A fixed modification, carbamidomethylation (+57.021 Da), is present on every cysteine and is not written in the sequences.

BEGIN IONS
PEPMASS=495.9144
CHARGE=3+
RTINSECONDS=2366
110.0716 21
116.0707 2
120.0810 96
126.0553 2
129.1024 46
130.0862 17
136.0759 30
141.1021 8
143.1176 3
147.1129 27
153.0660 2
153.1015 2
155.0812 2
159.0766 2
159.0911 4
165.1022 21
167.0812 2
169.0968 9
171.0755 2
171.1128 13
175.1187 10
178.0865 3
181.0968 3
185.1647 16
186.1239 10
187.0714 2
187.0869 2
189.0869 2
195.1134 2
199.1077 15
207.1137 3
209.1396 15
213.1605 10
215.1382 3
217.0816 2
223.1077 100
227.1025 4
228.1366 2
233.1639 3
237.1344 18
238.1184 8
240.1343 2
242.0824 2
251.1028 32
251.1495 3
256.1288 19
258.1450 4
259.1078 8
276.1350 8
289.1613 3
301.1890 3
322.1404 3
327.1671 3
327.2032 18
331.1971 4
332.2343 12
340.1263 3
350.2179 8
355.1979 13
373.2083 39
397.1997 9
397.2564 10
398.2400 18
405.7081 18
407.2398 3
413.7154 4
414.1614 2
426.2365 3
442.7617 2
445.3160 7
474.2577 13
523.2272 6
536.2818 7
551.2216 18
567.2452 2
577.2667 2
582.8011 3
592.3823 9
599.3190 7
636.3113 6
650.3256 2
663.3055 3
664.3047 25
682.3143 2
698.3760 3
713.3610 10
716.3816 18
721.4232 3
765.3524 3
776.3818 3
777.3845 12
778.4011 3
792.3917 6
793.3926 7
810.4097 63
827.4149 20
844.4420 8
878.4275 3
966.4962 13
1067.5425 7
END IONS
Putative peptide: SYAPTGVPNSDHIK [very high, 99%]
Molecular formula: C65H100N18O22
Theoretical neutral mass: 1484.7260 Da
Precursor error: -3.1 ppm
Bond coverage: 10 of 13
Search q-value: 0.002
Source protein: Enoyl reductase (ER) domain-containing protein (LOC101244392, A0A3Q7HD58)
Position in protein: 15-28
Taxon: Solanum lycopersicum
Termini: one end was not made by the enzyme
Residues the ladder does not order: S1-Y2, S10-D11, H12-I13
Annotation:
110.0716,H immonium
129.1024,y1-H2O
130.0862,y1-NH3
136.0759,Y immonium
147.1129,y1
223.1077,a2
238.1184,internal-PTG-H2O
240.1343,internal-TGV-H2O
251.1028,b2
256.1288,internal-PTG
258.1450,internal-TGV
322.1404,b3
327.1671,internal-APTG
340.1263,internal-SDH
355.1979,internal-PTGV
397.1997,y7-NH3^2
397.2564,y3
405.7081,y7^2
414.1614,internal-PNSD
551.2216,internal-PNSDH
577.2667,b6
582.8011,y11^2
599.3190,y5
664.3047,internal-PNSDHI
713.3610,y6
792.3917,y7-H2O
793.3926,y7-NH3
810.4097,y7
966.4962,y9
1067.5425,y10

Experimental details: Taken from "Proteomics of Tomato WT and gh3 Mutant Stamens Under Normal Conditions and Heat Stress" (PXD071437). The origin of the sample is Solanum lycopersicum. Sample details: strain: Micro-Tom; material: stamens from 10 mm floral buds. The proteins were cleaved with trypsin. The instrument in this experiment was Q Exactive.